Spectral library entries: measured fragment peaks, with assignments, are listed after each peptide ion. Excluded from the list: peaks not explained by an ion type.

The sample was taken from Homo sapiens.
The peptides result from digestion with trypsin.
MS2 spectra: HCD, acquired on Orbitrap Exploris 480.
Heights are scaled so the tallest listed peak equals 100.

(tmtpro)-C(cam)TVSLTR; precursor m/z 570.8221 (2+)
(112.087 18) Imm-R-NH3
(158.092 24) y1-NH3
(175.119 100) y1
(259.140 25) y2-NH3
(305.214 59) whole tag
(465.244 16) b1
(566.293 23) b2
(575.352 13) y5
(665.360 13) b3
(676.400 15) y6
(752.393 26) b4
Assignment confidence: almost certain